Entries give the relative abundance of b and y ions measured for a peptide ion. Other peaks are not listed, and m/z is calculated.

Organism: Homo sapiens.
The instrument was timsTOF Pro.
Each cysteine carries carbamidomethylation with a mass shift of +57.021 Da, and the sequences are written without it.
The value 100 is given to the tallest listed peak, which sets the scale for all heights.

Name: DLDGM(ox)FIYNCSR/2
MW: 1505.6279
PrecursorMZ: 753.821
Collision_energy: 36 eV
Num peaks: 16
229.12 17 b2
262.15 54 y2
344.15 36 b3
401.17 48 b4
422.18 50 y3
536.22 64 y4
548.20 41 b5
695.27 37 b6
699.29 100 y5
808.35 20 b7
812.37 89 y6
959.44 45 y7
971.42 20 b8
1106.48 44 y8
1163.50 39 y9
1278.52 26 y10

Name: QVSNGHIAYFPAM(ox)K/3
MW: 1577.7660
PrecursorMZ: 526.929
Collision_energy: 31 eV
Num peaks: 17
228.13 22 b2
294.15 15 y2
312.15 39 b6²⁺
365.19 84 y3
422.21 20 y7²⁺
462.24 100 y4
485.74 34 b9²⁺
547.28 32 y9²⁺
609.31 13 y5
623.29 20 b6
632.81 33 y11²⁺
676.33 12 y12²⁺
736.37 5 b7
772.37 37 y6
843.41 5 y7
956.49 28 y8
1093.55 5 y9

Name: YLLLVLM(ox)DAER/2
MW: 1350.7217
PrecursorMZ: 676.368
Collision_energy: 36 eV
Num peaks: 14
277.15 60 b2
304.16 25 y2
375.20 50 y3
390.24 51 b3
490.23 22 y4
503.32 33 b4
602.39 26 b5
637.26 48 y5
715.48 14 b6
750.35 69 y6
849.41 100 y7
962.50 56 y8
1075.58 48 y9
1188.67 4 y10

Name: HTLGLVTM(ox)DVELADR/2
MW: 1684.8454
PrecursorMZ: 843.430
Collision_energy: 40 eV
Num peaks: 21
239.11 100 b2
290.15 38 y2
352.20 51 b3
361.18 25 y3
409.22 56 b4
474.27 85 y4
522.30 61 b5
603.31 11 y5
621.37 64 b6
702.38 58 y6
722.42 25 b7
817.41 25 y7
869.45 48 b8
964.44 38 y8
984.48 10 b9
1065.49 44 y9
1164.56 45 y10
1212.59 9 b11
1334.66 25 y12
1447.75 21 y13
1548.79 9 y14

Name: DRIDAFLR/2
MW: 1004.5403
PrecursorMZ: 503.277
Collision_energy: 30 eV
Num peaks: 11
272.14 9 b2
288.20 24 y2
385.22 58 b3
435.27 19 y3
500.25 72 b4
506.31 100 y4
571.28 69 b5
621.34 47 y5
718.35 58 b6
734.42 73 y6
831.44 12 b7

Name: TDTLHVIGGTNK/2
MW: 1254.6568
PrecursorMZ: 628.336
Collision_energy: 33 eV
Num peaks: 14
217.08 21 b2
318.13 20 b3
419.22 39 y4
431.21 19 b4
476.25 44 y5
568.27 100 b5
589.33 58 y6
667.34 46 b6
688.40 56 y7
780.43 29 b7
825.46 26 y8
837.45 19 b8
995.52 15 b10
1109.56 31 b11